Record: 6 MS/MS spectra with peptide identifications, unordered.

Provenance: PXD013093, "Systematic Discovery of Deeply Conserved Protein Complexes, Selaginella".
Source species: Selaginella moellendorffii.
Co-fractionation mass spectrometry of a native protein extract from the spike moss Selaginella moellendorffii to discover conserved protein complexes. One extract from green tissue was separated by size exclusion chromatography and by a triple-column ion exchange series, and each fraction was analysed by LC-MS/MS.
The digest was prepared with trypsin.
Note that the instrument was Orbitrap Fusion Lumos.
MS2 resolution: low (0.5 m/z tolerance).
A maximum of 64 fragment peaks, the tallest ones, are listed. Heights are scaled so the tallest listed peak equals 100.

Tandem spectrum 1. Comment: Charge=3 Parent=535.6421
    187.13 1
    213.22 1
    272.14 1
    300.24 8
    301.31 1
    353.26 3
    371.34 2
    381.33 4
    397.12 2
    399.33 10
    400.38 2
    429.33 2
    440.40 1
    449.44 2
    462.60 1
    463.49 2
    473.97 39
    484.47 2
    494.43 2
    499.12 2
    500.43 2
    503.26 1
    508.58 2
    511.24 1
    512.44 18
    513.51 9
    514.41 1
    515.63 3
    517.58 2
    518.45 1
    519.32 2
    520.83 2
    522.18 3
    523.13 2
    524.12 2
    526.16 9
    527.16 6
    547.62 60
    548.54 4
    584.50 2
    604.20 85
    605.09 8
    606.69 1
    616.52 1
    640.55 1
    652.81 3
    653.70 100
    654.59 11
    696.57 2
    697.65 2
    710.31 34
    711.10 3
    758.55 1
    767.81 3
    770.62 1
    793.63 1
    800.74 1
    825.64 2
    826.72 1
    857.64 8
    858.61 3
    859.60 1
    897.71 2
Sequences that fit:
- ADIVIPVGTVSGLHAR, 99%
Ions assigned:
m/z 300.24: b3
m/z 371.34: a4
m/z 381.33: b4-H2O
m/z 399.33: b4
m/z 400.38: b4 M+1
m/z 473.97: y14³⁺
m/z 484.47: a5
m/z 512.44: b5
m/z 547.62: y11²⁺
m/z 604.20: y12²⁺
m/z 653.70: y13²⁺
m/z 710.31: y14²⁺
m/z 767.81: y15²⁺

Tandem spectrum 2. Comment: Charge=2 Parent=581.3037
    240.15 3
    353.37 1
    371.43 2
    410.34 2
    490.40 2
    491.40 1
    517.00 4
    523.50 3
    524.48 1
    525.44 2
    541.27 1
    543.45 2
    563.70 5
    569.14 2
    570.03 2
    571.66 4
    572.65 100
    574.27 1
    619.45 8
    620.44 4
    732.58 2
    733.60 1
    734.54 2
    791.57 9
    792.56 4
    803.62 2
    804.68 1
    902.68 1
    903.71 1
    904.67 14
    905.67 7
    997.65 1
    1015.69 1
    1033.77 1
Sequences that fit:
- EKLGDEETLK, 99%
Ions assigned:
m/z 240.15: b2-H2O
m/z 371.43: b3
m/z 410.34: b4-H2O
m/z 490.40: y4
m/z 517.00: y9²⁺
m/z 525.44: b5-H2O
m/z 543.45: b5
m/z 572.65: precursor-H2O²⁺
m/z 619.45: y5
m/z 620.44: y5 M+1
m/z 734.54: y6
m/z 791.57: y7
m/z 792.56: y7 M+1
m/z 904.67: y8
m/z 905.67: y8 M+1

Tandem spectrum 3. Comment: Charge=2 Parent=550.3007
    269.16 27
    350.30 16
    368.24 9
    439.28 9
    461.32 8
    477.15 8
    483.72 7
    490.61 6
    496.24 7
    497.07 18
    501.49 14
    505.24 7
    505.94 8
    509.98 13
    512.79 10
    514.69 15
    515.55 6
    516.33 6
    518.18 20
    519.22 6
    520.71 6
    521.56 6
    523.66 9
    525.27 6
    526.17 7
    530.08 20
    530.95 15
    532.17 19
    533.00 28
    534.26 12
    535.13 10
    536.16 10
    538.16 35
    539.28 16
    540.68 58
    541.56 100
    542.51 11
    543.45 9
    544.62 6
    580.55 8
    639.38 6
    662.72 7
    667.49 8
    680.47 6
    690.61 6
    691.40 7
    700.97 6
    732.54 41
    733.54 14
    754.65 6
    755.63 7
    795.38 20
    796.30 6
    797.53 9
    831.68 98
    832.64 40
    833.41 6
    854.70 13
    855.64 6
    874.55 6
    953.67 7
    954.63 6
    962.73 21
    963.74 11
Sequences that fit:
- HMVAISTNVK, 99%
Ions assigned:
m/z 269.16: b2
m/z 350.30: b3-H2O
m/z 368.24: b3
m/z 439.28: b4
m/z 461.32: y4
m/z 541.56: precursor-H2O²⁺
m/z 639.38: b6
m/z 732.54: y7
m/z 733.54: y7 M+1
m/z 831.68: y8
m/z 832.64: y8 M+1
m/z 854.70: b8
m/z 855.64: b8 M+1
m/z 953.67: b9
m/z 962.73: y9
m/z 963.74: y9 M+1

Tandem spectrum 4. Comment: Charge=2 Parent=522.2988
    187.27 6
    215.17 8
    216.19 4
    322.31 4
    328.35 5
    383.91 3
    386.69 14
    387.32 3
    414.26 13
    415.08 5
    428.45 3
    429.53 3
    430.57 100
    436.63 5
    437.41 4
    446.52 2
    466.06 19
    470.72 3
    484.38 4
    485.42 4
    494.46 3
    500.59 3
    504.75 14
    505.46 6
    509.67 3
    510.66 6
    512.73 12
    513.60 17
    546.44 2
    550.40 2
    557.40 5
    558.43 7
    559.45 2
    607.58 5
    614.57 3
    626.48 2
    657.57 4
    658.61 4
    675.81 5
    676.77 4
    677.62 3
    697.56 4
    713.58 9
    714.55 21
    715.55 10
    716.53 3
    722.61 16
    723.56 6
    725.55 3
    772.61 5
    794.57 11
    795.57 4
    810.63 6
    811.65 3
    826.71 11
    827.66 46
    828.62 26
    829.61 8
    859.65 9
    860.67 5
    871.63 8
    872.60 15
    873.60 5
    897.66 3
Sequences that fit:
- LAHDLFLSK, 99%
Ions assigned:
m/z 322.31: b3
m/z 430.57: y7²⁺
m/z 466.06: y8²⁺
m/z 513.60: precursor-H2O²⁺
m/z 550.40: b5
m/z 722.61: y6
m/z 723.56: y6 M+1
m/z 859.65: y7
m/z 860.67: y7 M+1

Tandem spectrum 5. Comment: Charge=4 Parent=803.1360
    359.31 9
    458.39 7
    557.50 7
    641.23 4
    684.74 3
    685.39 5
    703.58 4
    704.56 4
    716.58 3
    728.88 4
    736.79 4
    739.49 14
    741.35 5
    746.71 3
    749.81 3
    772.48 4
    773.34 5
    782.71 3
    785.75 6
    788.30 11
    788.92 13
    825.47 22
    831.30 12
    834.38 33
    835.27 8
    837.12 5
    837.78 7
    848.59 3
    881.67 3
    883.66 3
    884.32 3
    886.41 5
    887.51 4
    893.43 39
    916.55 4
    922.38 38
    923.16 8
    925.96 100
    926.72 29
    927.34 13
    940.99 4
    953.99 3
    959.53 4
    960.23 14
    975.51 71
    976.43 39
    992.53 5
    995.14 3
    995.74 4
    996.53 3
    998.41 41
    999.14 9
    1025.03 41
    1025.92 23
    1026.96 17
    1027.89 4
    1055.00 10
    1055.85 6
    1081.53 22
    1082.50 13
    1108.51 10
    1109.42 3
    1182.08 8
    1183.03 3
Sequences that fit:
- AFDLSWQFYGDNVGETVSFGRDEAAATKK, 90%
Ions assigned:
m/z 359.31: y3-NH3
m/z 788.30: y22³⁺
m/z 831.30: b7-NH3
m/z 834.38: y16²⁺
m/z 848.59: b7
m/z 883.66: y17²⁺
m/z 998.41: y19²⁺
m/z 1108.51: y21²⁺

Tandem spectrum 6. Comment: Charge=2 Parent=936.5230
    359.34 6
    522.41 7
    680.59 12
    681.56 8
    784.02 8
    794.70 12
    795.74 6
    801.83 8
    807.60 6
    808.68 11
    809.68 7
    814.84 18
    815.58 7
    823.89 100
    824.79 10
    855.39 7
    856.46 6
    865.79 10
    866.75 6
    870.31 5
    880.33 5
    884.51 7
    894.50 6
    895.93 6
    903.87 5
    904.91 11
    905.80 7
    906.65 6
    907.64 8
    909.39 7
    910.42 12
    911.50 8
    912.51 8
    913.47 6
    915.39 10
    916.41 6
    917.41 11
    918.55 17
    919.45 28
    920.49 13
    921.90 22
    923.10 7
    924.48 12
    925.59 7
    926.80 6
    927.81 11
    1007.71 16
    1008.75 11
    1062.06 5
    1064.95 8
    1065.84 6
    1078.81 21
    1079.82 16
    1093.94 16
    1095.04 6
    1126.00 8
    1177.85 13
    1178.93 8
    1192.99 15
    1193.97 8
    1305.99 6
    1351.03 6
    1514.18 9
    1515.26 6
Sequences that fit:
- LLPATAQVAAQQGTYLAR, 99%
Ions assigned:
m/z 359.34: y3
m/z 522.41: y4
m/z 680.59: y6
m/z 794.70: b8
m/z 795.74: b8 M+1
m/z 808.68: y7
m/z 809.68: y7 M+1
m/z 814.84: y16-H2O²⁺
m/z 823.89: y16²⁺
m/z 865.79: b9
m/z 866.75: b9 M+1
m/z 880.33: y17²⁺
m/z 927.81: precursor-H2O²⁺
m/z 1007.71: y9
m/z 1008.75: y9 M+1
m/z 1064.95: b11
m/z 1065.84: b11 M+1
m/z 1078.81: y10
m/z 1079.82: y10 M+1
m/z 1177.85: y11
m/z 1178.93: y11 M+1
m/z 1192.99: b12
m/z 1193.97: b12 M+1
m/z 1305.99: y12
m/z 1351.03: b14